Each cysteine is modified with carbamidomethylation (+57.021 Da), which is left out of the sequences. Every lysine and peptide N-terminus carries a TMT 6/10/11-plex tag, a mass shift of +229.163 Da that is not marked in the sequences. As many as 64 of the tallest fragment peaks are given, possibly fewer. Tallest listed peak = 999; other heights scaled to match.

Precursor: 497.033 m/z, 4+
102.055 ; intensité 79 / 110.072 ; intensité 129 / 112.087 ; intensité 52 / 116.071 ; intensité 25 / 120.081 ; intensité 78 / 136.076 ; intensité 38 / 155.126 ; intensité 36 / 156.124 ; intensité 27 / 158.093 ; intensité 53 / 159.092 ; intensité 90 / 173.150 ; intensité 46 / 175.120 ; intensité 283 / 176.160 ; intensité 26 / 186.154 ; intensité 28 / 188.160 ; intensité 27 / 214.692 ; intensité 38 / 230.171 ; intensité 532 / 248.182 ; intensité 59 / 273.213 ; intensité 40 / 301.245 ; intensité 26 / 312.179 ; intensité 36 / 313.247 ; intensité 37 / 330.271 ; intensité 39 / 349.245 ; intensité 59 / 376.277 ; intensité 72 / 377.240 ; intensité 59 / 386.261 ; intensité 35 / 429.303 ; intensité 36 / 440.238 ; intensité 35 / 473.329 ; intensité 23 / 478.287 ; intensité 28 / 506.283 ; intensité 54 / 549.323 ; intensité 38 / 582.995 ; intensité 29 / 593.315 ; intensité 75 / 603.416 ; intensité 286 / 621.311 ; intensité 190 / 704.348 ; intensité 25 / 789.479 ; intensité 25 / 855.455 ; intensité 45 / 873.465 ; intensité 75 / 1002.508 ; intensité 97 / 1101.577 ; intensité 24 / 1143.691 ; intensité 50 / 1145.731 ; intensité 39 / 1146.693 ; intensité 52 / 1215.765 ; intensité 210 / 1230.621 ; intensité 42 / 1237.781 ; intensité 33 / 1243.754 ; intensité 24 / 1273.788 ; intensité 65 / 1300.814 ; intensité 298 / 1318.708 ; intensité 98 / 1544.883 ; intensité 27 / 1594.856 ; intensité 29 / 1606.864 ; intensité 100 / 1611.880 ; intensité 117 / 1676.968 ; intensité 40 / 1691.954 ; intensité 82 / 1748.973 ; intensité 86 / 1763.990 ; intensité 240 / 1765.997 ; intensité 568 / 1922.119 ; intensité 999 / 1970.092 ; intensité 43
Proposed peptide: FEDM(ox)AKADKAR (90%) or FEDMAKSDKAR (10%)
Share of listed intensity explained: 36%; Bonds covered: 6 of 10; Taxon: Homo sapiens; Residues the ladder does not order: M4-K6, A7-D8, K9-A10
Peak identities (first sequence): imm. E (102.055), imm. R-NH3 (112.087), imm. F (120.081), y1-NH3 (158.093), y1 (175.120), whole tag (230.171), a1 (349.245), b1 (377.240), a2 (478.287), b2 (506.283), a3 (593.315), y3 (603.416), b3 (621.311), b4-CH4SO (704.348), y5 (789.479), y8-CH4SO (1300.814), b8-CH4SO (1318.708), y10-CH4SO (1544.883)

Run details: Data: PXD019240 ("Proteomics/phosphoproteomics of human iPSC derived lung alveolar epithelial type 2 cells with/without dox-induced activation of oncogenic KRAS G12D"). Organism: Homo sapiens. Proteins were digested with trypsin. The mass spectrometer used for acquisition was Q Exactive HF-X. Fragment m/z values are singly charged equivalents where a charge could be assigned, and as recorded otherwise.